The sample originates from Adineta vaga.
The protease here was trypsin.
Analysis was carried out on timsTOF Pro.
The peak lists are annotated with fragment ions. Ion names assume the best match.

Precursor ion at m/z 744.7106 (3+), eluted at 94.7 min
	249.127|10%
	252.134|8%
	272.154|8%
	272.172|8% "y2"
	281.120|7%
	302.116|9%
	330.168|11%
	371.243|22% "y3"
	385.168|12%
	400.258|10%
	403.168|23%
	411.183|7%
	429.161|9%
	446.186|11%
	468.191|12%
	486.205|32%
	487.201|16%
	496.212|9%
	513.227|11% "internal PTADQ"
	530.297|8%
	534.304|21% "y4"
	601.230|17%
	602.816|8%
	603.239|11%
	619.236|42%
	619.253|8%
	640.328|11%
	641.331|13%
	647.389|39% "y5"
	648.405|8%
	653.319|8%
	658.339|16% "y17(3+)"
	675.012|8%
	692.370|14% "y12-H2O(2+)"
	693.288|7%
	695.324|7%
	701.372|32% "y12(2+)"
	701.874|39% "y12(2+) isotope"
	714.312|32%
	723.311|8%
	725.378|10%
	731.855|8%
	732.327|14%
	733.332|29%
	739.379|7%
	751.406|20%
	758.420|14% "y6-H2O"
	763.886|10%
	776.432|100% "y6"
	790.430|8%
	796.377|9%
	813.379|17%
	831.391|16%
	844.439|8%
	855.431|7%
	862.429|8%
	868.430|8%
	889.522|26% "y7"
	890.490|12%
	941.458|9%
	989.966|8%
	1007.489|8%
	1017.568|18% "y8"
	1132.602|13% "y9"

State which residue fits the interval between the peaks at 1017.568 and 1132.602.
A gap of 115.034 fits aspartate (D), residue mass 115.027.

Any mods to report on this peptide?
Negative.

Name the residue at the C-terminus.
That is arginine (R).

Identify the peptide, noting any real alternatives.
MQQTDNIPTADQIELYVPR [confident, 99%]